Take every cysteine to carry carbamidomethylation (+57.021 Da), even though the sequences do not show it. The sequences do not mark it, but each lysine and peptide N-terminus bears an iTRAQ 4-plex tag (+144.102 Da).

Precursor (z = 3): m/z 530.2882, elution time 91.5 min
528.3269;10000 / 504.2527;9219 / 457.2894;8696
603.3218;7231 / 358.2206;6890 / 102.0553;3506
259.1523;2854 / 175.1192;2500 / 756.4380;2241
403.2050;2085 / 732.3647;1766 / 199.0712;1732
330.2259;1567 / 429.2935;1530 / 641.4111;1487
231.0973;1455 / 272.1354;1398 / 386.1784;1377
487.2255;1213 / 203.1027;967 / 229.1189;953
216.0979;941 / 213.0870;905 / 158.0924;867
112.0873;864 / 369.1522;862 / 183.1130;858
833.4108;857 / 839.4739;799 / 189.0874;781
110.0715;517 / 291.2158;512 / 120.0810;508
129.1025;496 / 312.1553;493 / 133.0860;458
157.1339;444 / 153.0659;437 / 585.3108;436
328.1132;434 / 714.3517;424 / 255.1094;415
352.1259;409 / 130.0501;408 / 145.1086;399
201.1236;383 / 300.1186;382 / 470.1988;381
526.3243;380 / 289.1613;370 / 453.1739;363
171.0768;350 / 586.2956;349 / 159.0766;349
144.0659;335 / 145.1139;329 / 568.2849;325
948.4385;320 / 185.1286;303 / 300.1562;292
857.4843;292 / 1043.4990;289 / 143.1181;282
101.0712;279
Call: NVVALDTEVTNNR (confident)
Monoisotopic mass: 1587.8338 Da; Intensity explained: 86%; Cleavages seen: 12 of 12; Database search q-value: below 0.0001; From protein: Low-density lipoprotein receptor (Ldlr, P35951); Residues: 429-441; Species: Mus musculus; Residues whose order the peaks leave open: none
Identified fragments:
- y1, 175.12
- y2, 289.16
- y3, 403.21
- y4, 504.25
- y5, 603.32
- y6, 732.36
- y7, 833.41
- y8, 948.44
- b1, 259.15
- b2, 358.22
- b3, 457.29
- b4, 528.33
- b5, 641.41
- b6, 756.44
- b7, 857.48
- y1-NH3, 158.09
- y2-NH3, 272.14
- y3-NH3, 386.18
- y4-NH3, 487.23
- y5-H2O, 585.31
- y5-NH3, 586.30
- y6-H2O, 714.35
- b7-H2O, 839.47
- a2, 330.23
- a3, 429.29
- internal-AL-CO, 157.13
- internal-VT-H2O, 183.11
- internal-AL, 185.13
- internal-VT, 201.12
- internal-TE-CO, 203.10
- internal-TE-H2O, 213.09
- internal-TN, 216.10
- internal-LD, 229.12
- internal-TE, 231.10
- internal-ALD, 300.16
- immonium E, 102.06
- immonium R-NH3, 112.09
- intact tag, 145.11

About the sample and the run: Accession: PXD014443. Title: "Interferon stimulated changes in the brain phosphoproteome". The sample was taken from Mus musculus. Recorded for this sample: material: primary astrocytes; extract: singly phosphorylated peptides; fraction: 2. Enzymatic digestion was performed using trypsin. The mass spectrometer used for acquisition was Q Exactive.